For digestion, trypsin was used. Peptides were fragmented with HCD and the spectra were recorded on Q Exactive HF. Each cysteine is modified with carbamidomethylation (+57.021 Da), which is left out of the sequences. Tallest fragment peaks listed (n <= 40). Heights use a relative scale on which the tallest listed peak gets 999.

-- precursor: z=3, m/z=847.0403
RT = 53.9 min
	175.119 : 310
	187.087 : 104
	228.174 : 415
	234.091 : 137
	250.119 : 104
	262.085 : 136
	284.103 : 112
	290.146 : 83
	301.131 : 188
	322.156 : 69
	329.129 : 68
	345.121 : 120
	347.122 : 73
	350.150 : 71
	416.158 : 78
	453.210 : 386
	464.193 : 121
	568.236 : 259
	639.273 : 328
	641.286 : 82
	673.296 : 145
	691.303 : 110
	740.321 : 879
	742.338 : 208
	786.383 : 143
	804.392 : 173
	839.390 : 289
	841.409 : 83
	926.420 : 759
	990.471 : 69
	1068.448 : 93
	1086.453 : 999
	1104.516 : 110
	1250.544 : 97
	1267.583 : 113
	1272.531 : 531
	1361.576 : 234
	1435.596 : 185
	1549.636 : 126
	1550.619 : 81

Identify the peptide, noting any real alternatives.
CTTAGSLLWNYWCSVTADYDR - very high, 99%

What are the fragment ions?
175.119: y(1) | 234.091: a(2) | 262.085: b(2) | 290.146: y(2) | 301.131: internal WN | 322.156: internal YW-CO | 345.121: b(3)-H2O | 350.150: internal YW | 416.158: b(4)-H2O | 453.210: y(3) | 464.193: internal WNY | 568.236: y(4) | 639.273: y(5) | 673.296: b(7)-H2O | 691.303: b(7) | 740.321: y(6) | 786.383: b(8)-H2O | 804.392: b(8) | 839.390: y(7) | 926.420: y(8) | 990.471: b(9) | 1068.448: y(9)-H2O | 1086.453: y(9) | 1104.516: b(10) | 1250.544: b(11)-NH3 | 1267.583: b(11) | 1272.531: y(10) | 1435.596: y(11) | 1549.636: y(12)

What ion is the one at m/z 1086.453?
The ion at m/z 1086.453 is y(9), corresponding to the last 9 residues (CSVTADYDR), charge 1+.

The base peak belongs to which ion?
m/z 1086.453 is assigned as y(9), that is, the last 9 residues (CSVTADYDR), charge 1+.

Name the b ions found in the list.
b2, b7, b8, b9, b10 and b11.